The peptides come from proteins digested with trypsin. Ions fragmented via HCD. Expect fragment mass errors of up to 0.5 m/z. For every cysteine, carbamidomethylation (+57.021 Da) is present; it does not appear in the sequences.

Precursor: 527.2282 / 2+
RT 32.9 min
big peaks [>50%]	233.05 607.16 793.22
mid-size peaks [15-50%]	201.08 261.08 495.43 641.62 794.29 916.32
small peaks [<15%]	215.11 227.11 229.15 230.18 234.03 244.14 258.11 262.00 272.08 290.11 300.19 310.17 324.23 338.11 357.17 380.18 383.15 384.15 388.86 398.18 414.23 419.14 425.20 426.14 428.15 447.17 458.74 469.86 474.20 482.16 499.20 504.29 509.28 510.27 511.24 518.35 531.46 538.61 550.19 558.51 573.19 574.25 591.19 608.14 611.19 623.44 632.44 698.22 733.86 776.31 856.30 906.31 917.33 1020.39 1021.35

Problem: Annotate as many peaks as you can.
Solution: 233.05 a2; 261.08 b2; 272.08 y2-H2O; 290.11 y2; 447.17 b3; 504.29 b4; 518.35 precursor-H2O²⁺; 550.19 y4; 607.16 y5; 608.14 y5 isotope; 776.31 y6-NH3; 793.22 y6; 794.29 y6 isotope; 906.31 y7

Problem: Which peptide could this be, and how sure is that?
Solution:
* M[Oxidation]IWGMEDR (firm)